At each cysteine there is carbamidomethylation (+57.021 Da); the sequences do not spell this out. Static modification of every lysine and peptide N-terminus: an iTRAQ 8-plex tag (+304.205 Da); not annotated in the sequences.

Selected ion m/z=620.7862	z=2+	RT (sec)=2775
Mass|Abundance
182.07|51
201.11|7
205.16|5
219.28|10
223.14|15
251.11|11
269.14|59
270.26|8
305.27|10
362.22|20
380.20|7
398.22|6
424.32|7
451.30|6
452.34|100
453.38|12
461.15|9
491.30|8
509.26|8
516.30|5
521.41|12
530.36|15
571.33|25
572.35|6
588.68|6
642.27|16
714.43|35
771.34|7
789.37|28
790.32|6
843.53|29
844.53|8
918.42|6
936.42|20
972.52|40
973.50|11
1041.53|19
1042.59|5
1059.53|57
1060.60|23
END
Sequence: FFDEESY
Confidence in the match: 99%
Alternative assignments: none found
Modifications: only the fixed ones; Precursor mass error: -1.9 ppm; Intensity explained: 77%; Cleavage: one end was not made by the enzyme
Peak annotations: y1 182.07 | y2-H2O 251.11 | y2 269.14 | y3-H2O 380.20 | y3 398.22 | a1 424.32 | b1 452.34 | b1 M+1 453.38 | y4-H2O 509.26 | a2 571.33 | y5 642.27 | b3 714.43 | y6-H2O 771.34 | y6 789.37 | y6 M+1 790.32 | b4 843.53 | b4 M+1 844.53 | b5 972.52 | b5 M+1 973.50 | b6-H2O 1041.53 | b6-H2O M+1 1042.59 | b6 1059.53 | b6 M+1 1060.60

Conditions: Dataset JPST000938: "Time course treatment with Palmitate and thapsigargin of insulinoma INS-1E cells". Sample species: Rattus rattus. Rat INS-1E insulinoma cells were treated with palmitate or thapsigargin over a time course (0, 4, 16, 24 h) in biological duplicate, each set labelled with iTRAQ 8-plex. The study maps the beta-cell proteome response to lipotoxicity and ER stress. Sample conditions: material: INS-1E insulinoma cells; strain: INS-1E. Protease used: trypsin. Setup: LTQ Orbitrap Velos, CID. Low-resolution MS/MS; allow 0.5 m/z on fragment masses.